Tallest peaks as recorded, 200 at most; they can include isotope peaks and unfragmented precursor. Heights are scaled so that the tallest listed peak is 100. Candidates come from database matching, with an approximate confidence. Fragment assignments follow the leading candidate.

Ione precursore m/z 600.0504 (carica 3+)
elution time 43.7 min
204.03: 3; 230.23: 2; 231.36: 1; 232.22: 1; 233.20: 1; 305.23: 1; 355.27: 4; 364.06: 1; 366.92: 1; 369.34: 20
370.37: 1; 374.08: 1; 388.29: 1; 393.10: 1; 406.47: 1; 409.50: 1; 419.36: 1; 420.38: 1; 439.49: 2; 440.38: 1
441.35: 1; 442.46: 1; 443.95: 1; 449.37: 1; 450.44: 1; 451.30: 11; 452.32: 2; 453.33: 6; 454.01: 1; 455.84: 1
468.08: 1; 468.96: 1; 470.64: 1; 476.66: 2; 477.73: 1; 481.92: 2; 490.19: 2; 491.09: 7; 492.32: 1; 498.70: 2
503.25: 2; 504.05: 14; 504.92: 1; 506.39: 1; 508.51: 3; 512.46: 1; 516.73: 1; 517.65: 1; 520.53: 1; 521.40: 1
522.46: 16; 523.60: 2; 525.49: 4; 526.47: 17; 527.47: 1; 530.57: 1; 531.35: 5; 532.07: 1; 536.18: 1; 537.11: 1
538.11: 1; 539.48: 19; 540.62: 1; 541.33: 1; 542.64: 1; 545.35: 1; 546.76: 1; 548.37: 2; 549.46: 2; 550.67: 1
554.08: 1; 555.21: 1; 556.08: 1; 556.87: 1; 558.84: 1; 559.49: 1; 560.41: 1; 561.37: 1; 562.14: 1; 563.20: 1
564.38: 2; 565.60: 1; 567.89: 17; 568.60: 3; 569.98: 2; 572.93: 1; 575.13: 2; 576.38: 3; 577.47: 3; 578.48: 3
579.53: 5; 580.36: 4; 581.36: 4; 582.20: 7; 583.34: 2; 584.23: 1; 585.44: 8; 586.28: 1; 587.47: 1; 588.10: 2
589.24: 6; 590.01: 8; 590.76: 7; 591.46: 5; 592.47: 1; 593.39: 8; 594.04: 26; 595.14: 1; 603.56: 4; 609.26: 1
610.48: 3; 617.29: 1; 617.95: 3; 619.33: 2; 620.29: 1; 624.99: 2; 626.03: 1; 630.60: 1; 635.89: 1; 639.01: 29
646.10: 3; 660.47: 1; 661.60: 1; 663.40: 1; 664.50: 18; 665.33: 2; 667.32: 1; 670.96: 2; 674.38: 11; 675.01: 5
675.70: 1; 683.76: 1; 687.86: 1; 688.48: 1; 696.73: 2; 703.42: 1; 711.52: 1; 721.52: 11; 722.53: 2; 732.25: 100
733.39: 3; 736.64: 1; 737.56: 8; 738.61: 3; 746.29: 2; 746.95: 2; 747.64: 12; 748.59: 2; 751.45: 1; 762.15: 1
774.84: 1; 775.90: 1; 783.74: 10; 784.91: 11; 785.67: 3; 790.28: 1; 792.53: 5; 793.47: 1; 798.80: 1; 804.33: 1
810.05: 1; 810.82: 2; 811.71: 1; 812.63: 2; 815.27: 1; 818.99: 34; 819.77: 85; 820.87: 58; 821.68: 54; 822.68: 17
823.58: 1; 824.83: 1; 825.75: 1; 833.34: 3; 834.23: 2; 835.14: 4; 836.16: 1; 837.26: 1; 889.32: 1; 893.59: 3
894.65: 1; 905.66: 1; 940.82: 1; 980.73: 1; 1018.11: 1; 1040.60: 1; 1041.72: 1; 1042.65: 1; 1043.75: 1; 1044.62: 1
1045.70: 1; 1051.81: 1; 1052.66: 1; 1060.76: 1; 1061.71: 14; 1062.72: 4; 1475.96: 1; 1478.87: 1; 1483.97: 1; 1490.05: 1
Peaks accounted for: 369.34 b1 2+; 451.30 y1; 452.32 y1 isotope; 453.33 b3 2+; 504.05 b4 2+; 522.46 y2; 523.60 y2 isotope; 531.35 y9 2+; 539.48 b5 2+; 567.89 b6 2+; 576.38 y3-NH3; 593.39 y3; 594.04 parent-H2O 3+; 603.56 b7 2+; 639.01 b8 2+; 664.50 y4; 665.33 y4 isotope; 674.38 b9 2+; 721.52 y5; 722.53 y5 isotope; 737.56 b1; 738.61 b1 isotope; 792.53 y6; 793.47 y6 isotope; 893.59 y7; 894.65 y7 isotope; 1061.71 y9; 1062.72 y9 isotope
Candidates, best first: {"(tmtpro)-K(tmtpro)PATAGAAAK(tmtpro)": 0.99}
Calculated mass: 1797.1294 Da; Mass error: -0.0 ppm; Order taken from the database: P2-A3

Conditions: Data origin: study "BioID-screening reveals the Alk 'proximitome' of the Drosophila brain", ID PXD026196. Species of origin: Drosophila melanogaster. The digestion used trypsin. Acquired on Orbitrap Fusion Lumos with CID. Low-resolution MS/MS; allow 0.5 m/z on fragment masses.